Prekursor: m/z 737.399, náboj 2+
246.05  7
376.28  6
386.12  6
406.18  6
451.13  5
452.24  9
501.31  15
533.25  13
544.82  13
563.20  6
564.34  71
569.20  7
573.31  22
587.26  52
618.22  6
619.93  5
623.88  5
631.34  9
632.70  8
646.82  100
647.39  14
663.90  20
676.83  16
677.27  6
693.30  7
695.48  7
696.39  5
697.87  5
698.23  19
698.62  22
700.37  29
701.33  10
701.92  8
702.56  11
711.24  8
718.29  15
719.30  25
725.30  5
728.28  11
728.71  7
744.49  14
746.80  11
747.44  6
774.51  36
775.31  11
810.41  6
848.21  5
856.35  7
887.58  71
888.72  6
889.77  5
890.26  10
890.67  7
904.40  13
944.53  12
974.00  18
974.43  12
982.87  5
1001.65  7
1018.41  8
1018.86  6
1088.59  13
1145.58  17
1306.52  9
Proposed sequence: [+304.2071]-AEIGVIGGSGFY
How sure: confident, 99%
Next best: n/a
Chemical formula: C62[13C]7H105N13[15N]2O20; Matched intensity: 34%; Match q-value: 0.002; Peptide ends: one end was not made by the enzyme; Order taken from the database: E2-I3, G4-V5, F11-Y12
Matched peaks: 887.58 is b(6) | 587.26 is y(6) | 774.51 is b(5) | 700.37 is y(7) | 1145.58 is b(10) | 647.39 is a(4) | 1088.59 is b(9) | 944.53 is b(7) | 775.31 is b(5) M+1 | 728.28 is precursor-18^2 | 701.33 is y(7) M+1 | 1001.65 is b(8) | 856.35 is y(9) | 569.20 is y(6)-18 | 376.28 is b(1) | 888.72 is b(6) M+1 | 386.12 is y(3)

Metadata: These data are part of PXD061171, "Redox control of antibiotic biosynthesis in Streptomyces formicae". Taxon: Streptomyces formicae. The sample: material: whole-cell biomass; medium: SFM agar; time: 5 days growth. The protein sample was treated with trypsin for digestion. The spectra come from Orbitrap Eclipse, and fragmentation was by CID. Expect fragment mass errors of up to 0.5 m/z.